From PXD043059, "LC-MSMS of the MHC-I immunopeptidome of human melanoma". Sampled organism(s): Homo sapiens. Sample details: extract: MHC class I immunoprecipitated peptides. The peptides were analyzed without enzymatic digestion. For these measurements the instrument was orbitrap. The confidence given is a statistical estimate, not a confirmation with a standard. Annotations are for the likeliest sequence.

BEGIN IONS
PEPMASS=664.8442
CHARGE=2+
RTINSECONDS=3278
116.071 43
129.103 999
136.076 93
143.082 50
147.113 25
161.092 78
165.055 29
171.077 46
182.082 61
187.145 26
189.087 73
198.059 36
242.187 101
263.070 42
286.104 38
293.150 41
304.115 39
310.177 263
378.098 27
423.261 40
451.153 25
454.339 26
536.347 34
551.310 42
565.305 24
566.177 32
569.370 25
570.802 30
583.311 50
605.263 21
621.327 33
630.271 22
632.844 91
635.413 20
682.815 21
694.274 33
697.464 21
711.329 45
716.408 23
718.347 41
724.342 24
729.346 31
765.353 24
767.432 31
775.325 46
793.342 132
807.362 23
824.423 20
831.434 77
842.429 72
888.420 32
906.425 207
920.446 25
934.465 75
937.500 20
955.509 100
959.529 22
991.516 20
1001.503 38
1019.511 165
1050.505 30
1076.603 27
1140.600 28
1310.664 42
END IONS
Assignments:
y1: 182.082
y2: 310.177
y3: 423.261
y4: 536.347
y5: 635.413
y9: 1140.600
y9(2+): 570.802
y10(2+): 621.327
b2: 189.087
b3: 304.115
b4: 451.153
b5: 566.177
b6: 694.274
b7: 793.342
b8: 906.425
b9: 1019.511
y2-NH3: 293.150
y9-CH4SO: 1076.603
b2-H2O: 171.077
b3-H2O: 286.104
b6-CH4SO: 630.271
b7-CH4SO: 729.346
b7-H2O: 775.325
b8-CH4SO: 842.429
b8-H2O: 888.420
b9-CH4SO: 955.509
b9-H2O: 1001.503
b10-H2O(2+): 565.305
a2: 161.092
a9: 991.516
precursor-CH4SO(2+): 632.844
LK internal: 242.187
DM[+15.9949] internal: 263.070
DM[+15.9949]D internal: 378.098
KVLL internal: 454.339
imm(Y): 136.076
Interpretation: STDM[+15.9949]DKVLLKY
Confidence: very high
Alternative assignments: none in contention
Molecular formula: C58H97N13O20S
Theoretical neutral mass: 1327.6694 Da
Precursor error: +3.4 ppm
Explained intensity: 54%
Backbone bonds with an ion: 10 of 10
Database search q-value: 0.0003
Measured neutral mass: 1327.674 Da
Residues whose order the peaks leave open: none